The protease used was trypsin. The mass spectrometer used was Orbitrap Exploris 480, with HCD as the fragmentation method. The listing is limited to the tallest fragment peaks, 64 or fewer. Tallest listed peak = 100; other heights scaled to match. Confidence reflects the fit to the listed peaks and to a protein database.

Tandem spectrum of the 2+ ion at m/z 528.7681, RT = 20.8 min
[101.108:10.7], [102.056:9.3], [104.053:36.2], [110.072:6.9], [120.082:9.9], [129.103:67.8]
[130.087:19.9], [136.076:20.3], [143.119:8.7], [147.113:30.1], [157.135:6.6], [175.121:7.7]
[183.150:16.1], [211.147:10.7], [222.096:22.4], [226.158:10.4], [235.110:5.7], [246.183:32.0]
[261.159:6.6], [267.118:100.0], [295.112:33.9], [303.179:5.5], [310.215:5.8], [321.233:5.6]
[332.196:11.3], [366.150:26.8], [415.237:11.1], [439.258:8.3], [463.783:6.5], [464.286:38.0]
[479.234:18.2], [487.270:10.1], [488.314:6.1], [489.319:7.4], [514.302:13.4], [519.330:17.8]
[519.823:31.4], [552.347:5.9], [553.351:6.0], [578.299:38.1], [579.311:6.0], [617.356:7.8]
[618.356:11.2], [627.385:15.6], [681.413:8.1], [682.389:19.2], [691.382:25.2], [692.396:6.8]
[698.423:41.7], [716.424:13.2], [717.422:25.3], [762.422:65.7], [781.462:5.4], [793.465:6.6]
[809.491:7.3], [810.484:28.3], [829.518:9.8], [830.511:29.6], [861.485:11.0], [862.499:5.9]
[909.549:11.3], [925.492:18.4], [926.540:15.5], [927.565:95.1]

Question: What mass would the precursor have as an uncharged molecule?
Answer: Multiplying (m/z − 1.00728) by 2 gives a neutral mass of 1055.522 Da.

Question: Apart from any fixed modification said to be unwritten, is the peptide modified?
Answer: Affirmative: oxidation on M6.

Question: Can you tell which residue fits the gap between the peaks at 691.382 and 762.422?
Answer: Observed 71.040, residue mass 71.037, matched to alanine (A).

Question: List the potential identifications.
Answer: MYAIVM(+15.99)AGGK
How sure: 99%

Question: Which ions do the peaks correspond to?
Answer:
101.108 immonium K
104.053 immonium M
129.103 y1-H2O+
130.087 y1-NH3+
136.076 immonium Y
147.113 y1+
261.159 y3+
267.118 a2+
295.112 b2+
332.196 y4+
366.150 b3+
479.234 b4+
514.302 y6-CH4SO+
578.299 b5+
627.385 y7-CH4SO+
691.382 y7+
698.423 y8-CH4SO+
762.422 y8+
861.485 y9-CH4SO+
925.492 y9+

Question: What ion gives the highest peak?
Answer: m/z 267.118 is labelled a2+, which refers to the first 2 residues (MY), charge 1+, minus CO.

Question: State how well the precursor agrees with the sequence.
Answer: That is an error of +6.9 ppm, since the calculated m/z is 528.7645.

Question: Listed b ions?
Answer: b2, b3, b4 and b5.